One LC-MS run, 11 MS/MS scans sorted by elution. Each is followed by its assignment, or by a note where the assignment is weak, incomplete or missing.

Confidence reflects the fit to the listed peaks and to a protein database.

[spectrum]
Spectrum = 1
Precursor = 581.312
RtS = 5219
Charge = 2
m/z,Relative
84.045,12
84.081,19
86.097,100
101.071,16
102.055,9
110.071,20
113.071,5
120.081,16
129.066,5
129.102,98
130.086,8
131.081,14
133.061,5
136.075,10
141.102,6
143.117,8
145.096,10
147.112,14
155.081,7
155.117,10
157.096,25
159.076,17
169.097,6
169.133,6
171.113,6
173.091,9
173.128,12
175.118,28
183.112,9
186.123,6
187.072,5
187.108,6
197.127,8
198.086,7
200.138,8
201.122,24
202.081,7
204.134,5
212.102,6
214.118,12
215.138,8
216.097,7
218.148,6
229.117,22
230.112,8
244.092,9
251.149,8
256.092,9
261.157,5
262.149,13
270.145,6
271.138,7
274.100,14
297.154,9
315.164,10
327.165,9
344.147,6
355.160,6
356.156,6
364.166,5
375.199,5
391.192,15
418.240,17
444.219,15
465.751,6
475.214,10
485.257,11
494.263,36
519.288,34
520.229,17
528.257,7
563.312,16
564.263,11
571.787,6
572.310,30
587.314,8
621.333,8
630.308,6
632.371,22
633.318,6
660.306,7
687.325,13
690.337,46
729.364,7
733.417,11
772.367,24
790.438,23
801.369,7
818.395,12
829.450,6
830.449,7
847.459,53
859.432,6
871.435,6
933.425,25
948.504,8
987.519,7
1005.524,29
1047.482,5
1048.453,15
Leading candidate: GVGTGGTITGVSR
How sure: very strong
Mods: none
Explained intensity: 47%
Backbone bonds with an ion: 10 of 12
Precursor neutral mass: 1160.609 Da
Specificity: one end was not made by the enzyme
Residues whose order the peaks leave open: G1-V2, G10-V11
Annotation:
175.12: y1
262.15: y2
418.24: y4
519.29: y5
632.37: y6
733.42: y7
790.44: y8
847.46: y9
948.50: y10
1005.52: y11
157.10: b2
214.12: b3
315.16: b4
829.45: y9-H2O
465.75: y10-H2O^2
494.26: y11-H2O^2
297.15: b4-H2O
129.10: a2
186.12: a3
572.31: p-H2O^2
131.08: GT-CO internal
159.08: GT internal
169.10: VS-H2O internal
187.11: VS internal
197.13: TI-H2O internal
198.09: GTG-H2O internal
215.14: TI internal
216.10: GTG internal
86.10: L/I immonium

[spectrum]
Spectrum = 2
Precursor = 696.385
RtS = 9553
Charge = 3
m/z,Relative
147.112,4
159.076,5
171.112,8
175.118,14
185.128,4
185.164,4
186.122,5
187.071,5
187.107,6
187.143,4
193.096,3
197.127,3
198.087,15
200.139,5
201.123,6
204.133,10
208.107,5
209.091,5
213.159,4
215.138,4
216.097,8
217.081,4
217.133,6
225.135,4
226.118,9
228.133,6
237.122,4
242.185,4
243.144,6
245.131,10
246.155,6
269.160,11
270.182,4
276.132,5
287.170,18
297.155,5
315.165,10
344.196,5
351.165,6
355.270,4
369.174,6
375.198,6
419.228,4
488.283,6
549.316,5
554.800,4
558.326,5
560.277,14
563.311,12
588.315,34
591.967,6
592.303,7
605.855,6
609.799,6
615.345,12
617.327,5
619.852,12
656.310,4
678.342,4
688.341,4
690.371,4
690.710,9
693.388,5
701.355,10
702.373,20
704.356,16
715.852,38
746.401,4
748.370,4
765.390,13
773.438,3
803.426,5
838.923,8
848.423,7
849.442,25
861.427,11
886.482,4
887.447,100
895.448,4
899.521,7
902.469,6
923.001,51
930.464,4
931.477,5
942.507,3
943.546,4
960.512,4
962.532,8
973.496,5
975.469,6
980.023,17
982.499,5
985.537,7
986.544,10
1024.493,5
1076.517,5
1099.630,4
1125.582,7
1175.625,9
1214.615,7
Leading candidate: KNPNRPIASFIFSGPTGVGK
How sure: strong
Mods: none
Explained intensity: 28%
Backbone bonds with an ion: 9 of 19
Precursor neutral mass: 2086.133 Da
Specificity: one end was not made by the enzyme
Residues whose order the peaks leave open: P3-F10, P15-V18
Annotation:
147.11: y1
204.13: y2
558.33: y6
615.35: y7
702.37: y8
849.44: y9
962.53: y10
923.00: y18^2
980.02: y19^2
243.14: b2
563.31: b10^2
619.85: b11^2
693.39: b12^2
942.51: b18^2
186.12: y2-H2O
187.11: y2-NH3
225.14: b2-H2O
226.12: b2-NH3
554.80: b10-NH3^2
690.37: p-H2O^3
690.71: p-NH3^3
315.17: TGVG internal
419.23: IASF internal

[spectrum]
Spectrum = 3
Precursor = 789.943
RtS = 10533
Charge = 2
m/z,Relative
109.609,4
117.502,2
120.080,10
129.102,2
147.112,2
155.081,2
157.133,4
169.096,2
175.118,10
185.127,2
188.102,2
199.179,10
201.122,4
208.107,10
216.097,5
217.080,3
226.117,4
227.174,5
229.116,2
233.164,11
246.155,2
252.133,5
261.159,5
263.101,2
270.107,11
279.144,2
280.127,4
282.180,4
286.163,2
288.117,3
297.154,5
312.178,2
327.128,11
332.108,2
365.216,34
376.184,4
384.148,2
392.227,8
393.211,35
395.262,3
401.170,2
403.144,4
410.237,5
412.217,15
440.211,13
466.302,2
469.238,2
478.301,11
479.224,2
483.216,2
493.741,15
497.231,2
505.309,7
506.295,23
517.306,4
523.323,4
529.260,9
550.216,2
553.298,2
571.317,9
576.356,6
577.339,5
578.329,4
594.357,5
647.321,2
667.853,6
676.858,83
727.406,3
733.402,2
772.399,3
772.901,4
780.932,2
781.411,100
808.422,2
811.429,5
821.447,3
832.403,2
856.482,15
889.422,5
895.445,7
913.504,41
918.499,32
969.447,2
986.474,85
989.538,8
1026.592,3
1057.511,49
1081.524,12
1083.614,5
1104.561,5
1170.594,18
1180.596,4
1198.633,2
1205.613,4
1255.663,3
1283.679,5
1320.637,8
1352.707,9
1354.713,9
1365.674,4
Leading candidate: LLPGDGIGPEITAVAR
How sure: very strong
Mods: none
Explained intensity: 25%
Backbone bonds with an ion: 11 of 15
Precursor neutral mass: 1577.871 Da
Specificity: one end was not made by the enzyme
Residues whose order the peaks leave open: P9-I11, T12-V14
Annotation:
175.12: y1
246.16: y2
517.31: y5
856.48: y8
913.50: y9
1026.59: y10
1083.61: y11
1198.63: y12
1255.66: y13
1352.71: y14
676.86: y14^2
733.40: y15^2
227.17: b2
553.30: b6
667.85: y14-H2O^2
199.18: a2
780.93: p-H2O^2
270.11: PGD internal
327.13: PGDG internal
440.21: PGDGI internal
497.23: PGDGIG internal

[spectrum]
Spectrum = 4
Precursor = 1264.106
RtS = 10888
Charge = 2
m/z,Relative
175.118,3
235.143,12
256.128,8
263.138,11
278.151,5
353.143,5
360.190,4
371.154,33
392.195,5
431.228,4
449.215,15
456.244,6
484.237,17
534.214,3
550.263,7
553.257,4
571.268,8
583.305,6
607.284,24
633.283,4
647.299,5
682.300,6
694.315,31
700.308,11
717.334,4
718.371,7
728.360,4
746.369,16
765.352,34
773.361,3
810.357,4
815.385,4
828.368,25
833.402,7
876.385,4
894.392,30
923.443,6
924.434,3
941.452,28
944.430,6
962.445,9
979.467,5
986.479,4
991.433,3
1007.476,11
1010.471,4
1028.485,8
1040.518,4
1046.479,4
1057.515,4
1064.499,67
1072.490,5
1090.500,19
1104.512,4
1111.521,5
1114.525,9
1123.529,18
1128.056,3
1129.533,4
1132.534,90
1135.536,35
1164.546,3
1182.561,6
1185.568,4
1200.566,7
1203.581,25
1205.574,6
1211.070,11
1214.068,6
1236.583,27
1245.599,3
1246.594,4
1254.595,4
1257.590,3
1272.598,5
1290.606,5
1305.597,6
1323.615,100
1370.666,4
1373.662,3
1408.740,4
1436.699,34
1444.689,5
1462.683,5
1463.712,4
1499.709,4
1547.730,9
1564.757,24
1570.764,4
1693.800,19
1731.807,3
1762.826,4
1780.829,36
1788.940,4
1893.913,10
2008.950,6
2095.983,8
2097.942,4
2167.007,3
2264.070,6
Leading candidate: VYPSADLSEQISTAGLEASGTGNMK picked at isotope +1
How sure: very strong
Mods: none
Explained intensity: 77%
Backbone bonds with an ion: 22 of 24
Precursor neutral mass: 2526.197 Da (M+1 peak)
Residues whose order the peaks leave open: S4-A5, M24-K25
Annotation:
278.15: y2
392.20: y3
449.22: y4
550.26: y5
607.28: y6
694.32: y7
765.35: y8
894.39: y9
1007.48: y10
1064.50: y11
1135.54: y12
1236.58: y13
1323.62: y14
1436.70: y15
1564.76: y16
1693.80: y17
1780.83: y18
1893.91: y19
2008.95: y20
2167.01: y22
2264.07: y23
1132.53: y23^2
1214.07: y24^2
263.14: b2
360.19: b3
633.28: b6
746.37: b7
833.40: b8
962.45: b9
1090.50: b10
1203.58: b11
1290.61: b12
876.39: y9-H2O
1046.48: y11-H2O
1305.60: y14-H2O
1547.73: y16-NH3
1762.83: y18-H2O
1123.53: y23-H2O^2
728.36: b7-H2O
815.39: b8-H2O
944.43: b9-H2O
1072.49: b10-H2O
1185.57: b11-H2O
1272.60: b12-H2O
1373.66: b13-H2O
1444.69: b14-H2O
235.14: a2
718.37: a7
1254.60: p-H2O^2
256.13: PSA internal
371.15: PSAD internal
484.24: PSADL internal
571.27: PSADLS internal

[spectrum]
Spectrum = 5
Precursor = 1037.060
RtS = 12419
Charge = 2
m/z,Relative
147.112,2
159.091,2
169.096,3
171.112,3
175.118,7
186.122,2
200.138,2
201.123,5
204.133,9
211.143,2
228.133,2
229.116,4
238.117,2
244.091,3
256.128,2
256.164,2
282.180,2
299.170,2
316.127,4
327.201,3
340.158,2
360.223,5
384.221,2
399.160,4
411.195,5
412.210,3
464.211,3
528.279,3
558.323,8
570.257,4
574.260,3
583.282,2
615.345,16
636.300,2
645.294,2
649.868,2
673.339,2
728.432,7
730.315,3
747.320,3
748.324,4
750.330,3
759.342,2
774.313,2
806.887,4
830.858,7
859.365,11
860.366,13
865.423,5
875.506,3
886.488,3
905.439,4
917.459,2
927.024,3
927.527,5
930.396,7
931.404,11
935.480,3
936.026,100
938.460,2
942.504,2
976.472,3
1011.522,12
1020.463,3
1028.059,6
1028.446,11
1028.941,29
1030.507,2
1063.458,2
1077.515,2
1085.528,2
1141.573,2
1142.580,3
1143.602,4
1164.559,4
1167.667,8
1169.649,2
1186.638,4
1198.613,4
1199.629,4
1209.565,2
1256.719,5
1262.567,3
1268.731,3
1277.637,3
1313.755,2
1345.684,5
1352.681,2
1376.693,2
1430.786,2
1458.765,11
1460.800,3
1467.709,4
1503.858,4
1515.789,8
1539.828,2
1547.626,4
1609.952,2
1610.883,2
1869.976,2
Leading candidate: SDPNRPIASFLFLGPTGVGK
How sure: very strong
Mods: none
Explained intensity: 43%
Backbone bonds with an ion: 11 of 19
Precursor neutral mass: 2072.105 Da
Specificity: one end was not made by the enzyme
Residues whose order the peaks leave open: S1-D2, P3-R5, P6-S9, P15-T16, G17-V18
Annotation:
147.11: y1
204.13: y2
360.22: y4
558.32: y6
615.35: y7
728.43: y8
875.51: y9
1503.86: y15
936.03: y18^2
570.26: b5
938.46: b9
1085.53: b10
1198.61: b11
1345.68: b12
673.34: b12^2
1458.77: b13
1515.79: b14
1869.98: b18
935.48: b18^2
186.12: y2-H2O
927.02: y18-H2O^2
927.53: y18-NH3^2
1028.06: p-H2O^2
171.11: LG internal
211.14: PI internal
238.12: GPT-H2O internal
256.13: GPT internal
282.18: PIA internal

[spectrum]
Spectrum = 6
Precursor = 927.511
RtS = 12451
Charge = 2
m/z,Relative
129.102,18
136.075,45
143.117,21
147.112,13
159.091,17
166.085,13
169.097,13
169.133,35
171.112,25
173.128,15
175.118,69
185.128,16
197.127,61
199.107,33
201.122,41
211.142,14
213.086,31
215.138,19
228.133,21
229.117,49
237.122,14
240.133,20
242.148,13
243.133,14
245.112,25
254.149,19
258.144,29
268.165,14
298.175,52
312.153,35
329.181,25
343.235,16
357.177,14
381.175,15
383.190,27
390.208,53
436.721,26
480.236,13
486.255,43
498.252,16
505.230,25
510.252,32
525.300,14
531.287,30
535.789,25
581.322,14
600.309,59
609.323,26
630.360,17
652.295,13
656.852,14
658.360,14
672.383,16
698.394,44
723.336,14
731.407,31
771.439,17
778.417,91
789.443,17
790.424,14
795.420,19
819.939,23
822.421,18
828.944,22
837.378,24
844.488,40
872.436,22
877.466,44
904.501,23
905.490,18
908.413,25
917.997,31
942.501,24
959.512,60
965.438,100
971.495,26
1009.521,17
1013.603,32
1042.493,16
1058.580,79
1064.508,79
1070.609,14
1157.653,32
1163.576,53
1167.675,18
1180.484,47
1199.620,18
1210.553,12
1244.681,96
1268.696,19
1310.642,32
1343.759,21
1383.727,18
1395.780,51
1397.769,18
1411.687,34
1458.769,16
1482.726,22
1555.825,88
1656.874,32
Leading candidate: VPTPN[+0.9840]VSVVDLTVNLER picked at isotope +1
How sure: strong
Mods: deamidation on N5
Explained intensity: 39%
Backbone bonds with an ion: 14 of 16
Precursor neutral mass: 1853.007 Da (M+1 peak)
Residues whose order the peaks leave open: N14-E16
Annotation:
175.12: y1
531.29: y4
630.36: y5
731.41: y6
844.49: y7
959.51: y8
1058.58: y9
1157.65: y10
1244.68: y11
1343.76: y12
672.38: y12^2
1458.77: y13
1555.83: y14
778.42: y14^2
1656.87: y15
828.94: y15^2
877.47: y16^2
197.13: b2
298.18: b3
510.25: b5
609.32: b6
795.42: b8
1009.52: b10
819.94: y15-H2O^2
169.13: a2
918.00: p-H2O^2
312.15: PN[+0.9840]V internal
357.18: NLE internal
498.25: PN[+0.9840]VSV internal

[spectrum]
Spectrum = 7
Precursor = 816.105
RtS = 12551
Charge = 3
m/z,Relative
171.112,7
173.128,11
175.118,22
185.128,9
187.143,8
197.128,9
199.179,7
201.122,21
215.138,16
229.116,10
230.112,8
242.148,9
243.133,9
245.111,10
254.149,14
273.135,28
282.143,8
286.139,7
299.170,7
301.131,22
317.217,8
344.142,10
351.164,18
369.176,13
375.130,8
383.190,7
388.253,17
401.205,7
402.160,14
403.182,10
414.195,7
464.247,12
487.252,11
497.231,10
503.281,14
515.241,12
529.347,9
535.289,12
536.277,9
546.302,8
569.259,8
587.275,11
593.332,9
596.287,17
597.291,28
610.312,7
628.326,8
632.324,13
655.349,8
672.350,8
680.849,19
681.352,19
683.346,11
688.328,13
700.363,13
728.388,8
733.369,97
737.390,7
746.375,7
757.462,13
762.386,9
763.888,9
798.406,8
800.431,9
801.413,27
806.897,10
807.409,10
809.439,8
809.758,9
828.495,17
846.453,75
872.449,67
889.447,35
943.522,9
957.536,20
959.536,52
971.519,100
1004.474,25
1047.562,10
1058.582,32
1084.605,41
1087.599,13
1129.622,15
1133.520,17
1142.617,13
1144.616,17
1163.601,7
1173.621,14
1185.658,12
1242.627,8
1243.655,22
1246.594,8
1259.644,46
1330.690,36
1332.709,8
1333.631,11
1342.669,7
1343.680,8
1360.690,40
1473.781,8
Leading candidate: KAMLEDIAVLTN[+0.9840]GQLITEDAGLK picked at isotope +2
How sure: strong
Mods: deamidation on N12
Explained intensity: 55%
Backbone bonds with an ion: 15 of 22
Precursor neutral mass: 2445.293 Da (M+2 peak)
Residues whose order the peaks leave open: K1-D6, G21-K23
Annotation:
317.22: y3
388.25: y4
503.28: y5
632.32: y6
733.37: y7
846.45: y8
959.54: y9
1087.60: y10
1144.62: y11
1259.64: y12
1360.69: y13
680.85: y13^2
1473.78: y14
737.39: y14^2
688.33: b6
801.41: b7
401.21: b7^2
872.45: b8
971.52: b9
1084.61: b10
1185.66: b11
593.33: b11^2
535.29: y10-H2O^2
1242.63: y12-NH3
1342.67: y13-H2O
728.39: y14-H2O^2
943.52: a9
809.44: p-H2O^3
809.76: p-NH3^3
171.11: AV internal
185.13: IA internal
187.14: LT-CO internal
197.13: LT-H2O internal
201.12: DI-CO internal
215.14: LT internal
229.12: DI internal
242.15: QL internal
243.13: LE internal
299.17: GQL internal
402.16: TN[+0.9840]GQ internal
414.20: N[+0.9840]GQL internal
681.35: y13^2+i
1343.68: y13-H2O+i

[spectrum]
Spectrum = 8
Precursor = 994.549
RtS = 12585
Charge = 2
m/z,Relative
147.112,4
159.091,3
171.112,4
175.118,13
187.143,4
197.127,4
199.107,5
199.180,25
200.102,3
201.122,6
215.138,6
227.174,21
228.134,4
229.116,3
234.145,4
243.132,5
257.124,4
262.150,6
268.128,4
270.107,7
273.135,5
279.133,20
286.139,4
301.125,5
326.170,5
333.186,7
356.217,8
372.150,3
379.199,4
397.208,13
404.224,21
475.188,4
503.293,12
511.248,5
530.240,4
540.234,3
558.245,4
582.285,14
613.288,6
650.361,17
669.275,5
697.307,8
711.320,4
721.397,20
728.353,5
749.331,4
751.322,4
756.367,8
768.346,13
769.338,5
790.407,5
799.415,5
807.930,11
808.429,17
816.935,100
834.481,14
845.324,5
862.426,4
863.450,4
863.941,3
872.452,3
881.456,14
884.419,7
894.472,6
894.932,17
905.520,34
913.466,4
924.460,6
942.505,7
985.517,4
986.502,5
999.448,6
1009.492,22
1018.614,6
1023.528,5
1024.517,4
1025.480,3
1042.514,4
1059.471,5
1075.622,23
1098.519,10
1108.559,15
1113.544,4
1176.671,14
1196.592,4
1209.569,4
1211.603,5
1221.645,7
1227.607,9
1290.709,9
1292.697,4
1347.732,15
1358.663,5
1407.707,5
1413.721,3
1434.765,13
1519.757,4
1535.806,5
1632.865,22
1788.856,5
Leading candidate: LIEPTSGNTGIALAFVAASR
How sure: strong
Mods: none
Explained intensity: 54%
Backbone bonds with an ion: 17 of 19
Precursor neutral mass: 1987.083 Da
Specificity: one end was not made by the enzyme
Residues whose order the peaks leave open: G10-I11
Annotation:
175.12: y1
262.15: y2
333.19: y3
404.22: y4
503.29: y5
650.36: y6
721.40: y7
834.48: y8
905.52: y9
1075.62: y11
1176.67: y12
1290.71: y13
1347.73: y14
1434.77: y15
1535.81: y16
1632.87: y17
816.94: y17^2
881.46: y18^2
227.17: b2
356.22: b3
913.47: b9
807.93: y17-H2O^2
808.43: y17-NH3^2
872.45: y18-H2O^2
199.18: a2
171.11: GI internal
199.11: PT internal
215.14: IE-CO internal
243.13: IE internal
268.13: PTS-H2O internal
286.14: PTS internal

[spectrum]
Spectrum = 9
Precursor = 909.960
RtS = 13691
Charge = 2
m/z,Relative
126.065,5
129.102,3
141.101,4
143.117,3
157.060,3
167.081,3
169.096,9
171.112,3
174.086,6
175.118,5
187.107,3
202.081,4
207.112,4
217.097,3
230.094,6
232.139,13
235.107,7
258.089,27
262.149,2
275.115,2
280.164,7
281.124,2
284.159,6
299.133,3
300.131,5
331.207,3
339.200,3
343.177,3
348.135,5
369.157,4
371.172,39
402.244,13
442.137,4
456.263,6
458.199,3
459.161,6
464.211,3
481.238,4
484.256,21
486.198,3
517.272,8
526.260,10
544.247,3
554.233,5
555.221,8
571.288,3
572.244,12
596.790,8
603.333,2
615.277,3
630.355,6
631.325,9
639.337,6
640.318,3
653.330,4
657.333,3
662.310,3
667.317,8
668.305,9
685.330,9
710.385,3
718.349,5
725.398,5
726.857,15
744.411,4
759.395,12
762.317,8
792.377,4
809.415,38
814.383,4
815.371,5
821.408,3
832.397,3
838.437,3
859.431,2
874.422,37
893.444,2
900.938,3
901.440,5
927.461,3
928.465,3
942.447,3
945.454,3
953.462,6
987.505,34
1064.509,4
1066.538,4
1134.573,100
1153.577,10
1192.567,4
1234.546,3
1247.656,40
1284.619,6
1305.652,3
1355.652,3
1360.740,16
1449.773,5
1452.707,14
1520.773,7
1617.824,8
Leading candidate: NSPC[+57.0215]LIFIDEIDAVGR
How sure: strong
Mods: carbamidomethylation on C4
Explained intensity: 68%
Backbone bonds with an ion: 14 of 15
Precursor neutral mass: 1817.905 Da
Specificity: one end was not made by the enzyme
Residues whose order the peaks leave open: N1-S2
Annotation:
175.12: y1
232.14: y2
331.21: y3
402.24: y4
517.27: y5
630.36: y6
759.40: y7
874.42: y8
987.51: y9
1134.57: y10
1247.66: y11
1360.74: y12
1520.77: y13
1617.82: y14
809.42: y14^2
202.08: b2
299.13: b3
459.16: b4
572.24: b5
685.33: b6
832.40: b7
281.12: b3-H2O
442.14: b4-NH3
554.23: b5-H2O
555.22: b5-NH3
667.32: b6-H2O
668.31: b6-NH3
814.38: b7-H2O
815.37: b7-NH3
1284.62: b11-H2O
174.09: a2
657.33: a6
900.94: p-H2O^2
901.44: p-NH3^2
143.12: AV-CO internal
171.11: AV internal
230.09: PC[+57.0215]-CO internal
258.09: PC[+57.0215] internal
371.17: PC[+57.0215]L internal
484.26: PC[+57.0215]LI internal
631.33: PC[+57.0215]LIF internal
744.41: PC[+57.0215]LIFI internal

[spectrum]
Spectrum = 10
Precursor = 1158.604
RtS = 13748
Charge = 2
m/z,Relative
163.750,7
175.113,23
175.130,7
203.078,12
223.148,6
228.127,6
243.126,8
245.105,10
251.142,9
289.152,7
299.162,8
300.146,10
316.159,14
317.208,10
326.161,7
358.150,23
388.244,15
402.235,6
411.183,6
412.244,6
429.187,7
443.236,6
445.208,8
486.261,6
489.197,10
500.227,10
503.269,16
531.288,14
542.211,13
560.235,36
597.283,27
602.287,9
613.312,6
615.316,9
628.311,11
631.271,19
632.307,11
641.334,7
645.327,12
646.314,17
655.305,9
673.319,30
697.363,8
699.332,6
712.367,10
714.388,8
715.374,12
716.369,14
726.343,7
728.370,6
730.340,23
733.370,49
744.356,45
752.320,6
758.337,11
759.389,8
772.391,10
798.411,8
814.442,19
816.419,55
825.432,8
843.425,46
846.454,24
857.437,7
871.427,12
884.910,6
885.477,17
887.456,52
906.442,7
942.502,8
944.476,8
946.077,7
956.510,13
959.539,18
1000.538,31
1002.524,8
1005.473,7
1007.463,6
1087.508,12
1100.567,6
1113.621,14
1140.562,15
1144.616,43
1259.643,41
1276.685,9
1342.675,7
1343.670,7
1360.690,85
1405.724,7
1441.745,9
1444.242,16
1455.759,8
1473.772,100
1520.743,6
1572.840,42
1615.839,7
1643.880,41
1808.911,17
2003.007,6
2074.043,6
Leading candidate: AMLEDIAVLTN[+0.9840]GQLITEDAGLK
How sure: very strong
Mods: deamidation on N11
Explained intensity: 44%
Backbone bonds with an ion: 11 of 21
Precursor neutral mass: 2315.193 Da
Residues whose order the peaks leave open: A1-E4, G12-Q13, T16-K22
Annotation:
733.37: y7
846.45: y8
959.54: y9
1144.62: y11
1259.64: y12
1360.69: y13
1473.77: y14
1572.84: y15
1643.88: y16
445.21: b4
560.24: b5
673.32: b6
744.36: b7
843.43: b8
956.51: b9
942.50: y9-NH3
1342.68: y13-H2O
1343.67: y13-NH3
1455.76: y14-H2O
655.31: b6-H2O
726.34: b7-H2O
645.33: a6
489.20: MLED internal

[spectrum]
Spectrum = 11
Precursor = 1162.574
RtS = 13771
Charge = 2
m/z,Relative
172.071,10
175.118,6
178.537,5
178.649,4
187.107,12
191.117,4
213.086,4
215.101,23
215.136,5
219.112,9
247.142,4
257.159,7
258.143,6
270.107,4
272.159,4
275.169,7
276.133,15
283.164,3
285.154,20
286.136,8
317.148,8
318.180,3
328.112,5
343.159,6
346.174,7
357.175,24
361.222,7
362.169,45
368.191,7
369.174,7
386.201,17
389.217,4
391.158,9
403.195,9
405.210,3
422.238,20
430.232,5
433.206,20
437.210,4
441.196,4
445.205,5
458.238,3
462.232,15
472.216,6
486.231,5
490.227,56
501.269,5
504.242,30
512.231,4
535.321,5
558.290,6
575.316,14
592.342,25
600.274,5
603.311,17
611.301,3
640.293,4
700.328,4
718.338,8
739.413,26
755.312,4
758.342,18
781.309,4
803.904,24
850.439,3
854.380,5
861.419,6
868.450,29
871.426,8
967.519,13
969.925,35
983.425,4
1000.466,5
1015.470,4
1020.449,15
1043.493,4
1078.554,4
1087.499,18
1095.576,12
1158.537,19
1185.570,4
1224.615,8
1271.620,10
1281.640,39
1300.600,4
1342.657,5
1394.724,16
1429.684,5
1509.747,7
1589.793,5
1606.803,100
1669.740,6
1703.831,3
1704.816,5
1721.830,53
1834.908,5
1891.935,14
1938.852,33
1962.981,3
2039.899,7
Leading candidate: no reliable match
Precursor neutral mass: 2323.133 Da

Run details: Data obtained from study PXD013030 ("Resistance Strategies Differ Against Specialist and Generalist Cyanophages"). Sample details: organism: Synechococcus; treatment: cyanophage infection. The protein sample was treated with trypsin for digestion. Acquisition details: instrument Q Exactive, fragmentation HCD.